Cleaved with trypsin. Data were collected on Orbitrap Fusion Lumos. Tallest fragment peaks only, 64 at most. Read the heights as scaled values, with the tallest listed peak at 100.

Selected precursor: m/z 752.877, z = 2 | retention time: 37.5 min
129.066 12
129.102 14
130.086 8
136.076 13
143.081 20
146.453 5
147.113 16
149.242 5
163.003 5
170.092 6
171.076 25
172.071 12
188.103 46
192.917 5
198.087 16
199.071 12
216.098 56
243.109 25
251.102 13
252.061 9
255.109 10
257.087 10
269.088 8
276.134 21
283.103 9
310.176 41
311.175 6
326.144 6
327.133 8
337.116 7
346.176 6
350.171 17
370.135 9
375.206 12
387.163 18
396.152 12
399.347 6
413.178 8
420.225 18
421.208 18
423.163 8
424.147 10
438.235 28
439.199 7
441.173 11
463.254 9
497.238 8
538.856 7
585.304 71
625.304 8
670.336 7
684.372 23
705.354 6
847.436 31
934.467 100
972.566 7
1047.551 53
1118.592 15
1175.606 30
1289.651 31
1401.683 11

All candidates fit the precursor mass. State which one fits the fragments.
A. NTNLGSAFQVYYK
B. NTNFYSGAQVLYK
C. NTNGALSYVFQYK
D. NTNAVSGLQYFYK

Option C: NTNGALSYVFQYK. Matched b and y fragment ions: 6 for A, 5 for B, 13 for C and 5 for D.

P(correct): 99%
Explained peaks: [(934.467, "y7"), (585.304, "y4"), (216.098, "b2"), (1047.551, "y8"), (188.103, "a2"), (310.176, "y2"), (847.436, "y6"), (1289.651, "y11"), (1175.606, "y10"), (438.235, "y3"), (243.109, "int(NGA)"), (684.372, "y5"), (276.134, "int(FQ)"), (421.208, "y3-NH3"), (420.225, "y3-H2O"), (387.163, "b4"), (350.171, "int(SYV)"), (147.113, "y1"), (198.087, "b2-H2O"), (1118.592, "y9"), (129.102, "y1-H2O"), (136.076, "Imm-Y"), (251.102, "int(SY)"), (172.071, "int(NG)"), (375.206, "int(VFQ)"), (129.066, "int(GA)"), (199.071, "b2-NH3"), (441.173, "b5-NH3"), (463.254, "int(LSYV)"), (370.135, "b4-NH3"), (497.238, "int(SYVF)"), (130.086, "y1-NH3"), (439.199, "int(FQY)")]